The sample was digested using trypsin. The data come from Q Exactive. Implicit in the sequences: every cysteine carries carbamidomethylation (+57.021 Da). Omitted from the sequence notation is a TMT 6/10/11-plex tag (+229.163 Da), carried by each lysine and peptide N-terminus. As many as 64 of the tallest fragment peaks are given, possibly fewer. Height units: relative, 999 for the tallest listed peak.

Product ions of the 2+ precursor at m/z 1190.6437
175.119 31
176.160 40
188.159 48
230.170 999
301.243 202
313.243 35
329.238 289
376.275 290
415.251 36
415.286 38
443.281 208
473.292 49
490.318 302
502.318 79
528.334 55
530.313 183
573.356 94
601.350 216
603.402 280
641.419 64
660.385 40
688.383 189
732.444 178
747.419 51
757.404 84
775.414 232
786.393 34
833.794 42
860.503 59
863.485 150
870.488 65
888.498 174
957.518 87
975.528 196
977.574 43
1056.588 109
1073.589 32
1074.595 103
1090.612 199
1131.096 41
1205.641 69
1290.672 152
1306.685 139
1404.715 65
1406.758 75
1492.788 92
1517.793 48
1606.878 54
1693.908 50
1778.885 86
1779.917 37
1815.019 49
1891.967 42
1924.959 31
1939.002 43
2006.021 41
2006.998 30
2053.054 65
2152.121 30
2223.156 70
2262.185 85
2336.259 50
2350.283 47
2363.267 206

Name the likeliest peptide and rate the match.
VNSASSLSVTDNLMELNK
Assignment confidence: high

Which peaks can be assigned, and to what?
tag ion (230.170) | a1 (301.243) | b1 (329.238) | y1 (376.275) | a2 (415.286) | b2 (443.281) | y2-NH3 (473.292) | y2 (490.318) | a3 (502.318) | b3 (530.313) | a4 (573.356) | b4 (601.350) | y3 (603.402) | a5 (660.385) | b5 (688.383) | y4 (732.444) | a6 (747.419) | b6-H2O (757.404) | b6 (775.414) | a7 (860.503) | y5 (863.485) | b7-H2O (870.488) | b7 (888.498) | b8-H2O (957.518) | b8 (975.528) | b9-H2O (1056.588) | y7-NH3 (1073.589) | b9 (1074.595) | y7 (1090.612) | y8 (1205.641) | b11 (1290.672) | y9 (1306.685) | b12 (1404.715) | y11 (1492.788) | b13 (1517.793)

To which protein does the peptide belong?
Sodium:proton antiporter (QU38_10170, A0AA40MIK4), residues 562 to 579; it is shared, with other genes numbering 11.

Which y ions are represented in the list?
y1, y2, y3, y4, y5, y7, y8, y9 and y11.

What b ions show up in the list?
b1, b2, b3, b4, b5, b6, b7, b8, b9, b11, b12 and b13.